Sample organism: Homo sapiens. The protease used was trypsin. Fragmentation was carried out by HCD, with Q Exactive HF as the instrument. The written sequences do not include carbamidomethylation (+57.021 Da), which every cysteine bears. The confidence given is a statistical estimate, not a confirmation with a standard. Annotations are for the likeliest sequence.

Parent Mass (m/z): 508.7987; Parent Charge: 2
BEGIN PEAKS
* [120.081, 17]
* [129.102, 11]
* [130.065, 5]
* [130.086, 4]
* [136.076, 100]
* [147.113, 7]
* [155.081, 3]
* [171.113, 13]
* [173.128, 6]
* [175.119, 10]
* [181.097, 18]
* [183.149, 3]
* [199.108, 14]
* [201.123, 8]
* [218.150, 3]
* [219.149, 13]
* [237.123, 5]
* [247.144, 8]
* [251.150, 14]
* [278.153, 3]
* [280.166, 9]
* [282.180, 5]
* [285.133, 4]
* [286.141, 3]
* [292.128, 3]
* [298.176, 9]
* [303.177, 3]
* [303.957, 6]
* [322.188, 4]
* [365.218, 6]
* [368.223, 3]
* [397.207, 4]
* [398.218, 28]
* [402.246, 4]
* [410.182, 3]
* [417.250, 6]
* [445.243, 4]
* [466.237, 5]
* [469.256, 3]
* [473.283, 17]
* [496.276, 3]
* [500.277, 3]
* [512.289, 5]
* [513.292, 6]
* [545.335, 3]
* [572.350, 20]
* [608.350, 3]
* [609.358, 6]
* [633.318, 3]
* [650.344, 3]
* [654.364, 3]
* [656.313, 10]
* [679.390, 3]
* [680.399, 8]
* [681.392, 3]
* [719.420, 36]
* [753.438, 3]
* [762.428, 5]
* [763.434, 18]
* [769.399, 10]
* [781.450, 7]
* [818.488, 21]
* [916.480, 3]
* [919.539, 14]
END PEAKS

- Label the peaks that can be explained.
  * 719.420 = y7
* 818.488 = y8
* 572.350 = y6
* 181.097 = b2-H2O
* 120.081 = imm F
* 473.283 = y5
* 919.539 = y9
* 199.108 = b2
* 171.113 = a2
* 175.119 = y1
* 280.166 = b3-H2O
* 298.176 = b3
* 417.250 = a4
* 402.246 = y4
* 445.243 = b4
* 303.177 = y3

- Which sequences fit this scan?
  PTVFVAVAGR - secure

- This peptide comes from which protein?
  Bifunctional phosphoribosylaminoimidazole carboxylase/phosphoribosylaminoimidazole succinocarboxamide synthetase (PAICS, P22234), residues 322 to 331.

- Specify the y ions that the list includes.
  y1, y3, y4, y5, y6, y7, y8 and y9.

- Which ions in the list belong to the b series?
  b2, b3 and b4.

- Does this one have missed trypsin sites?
  Zero.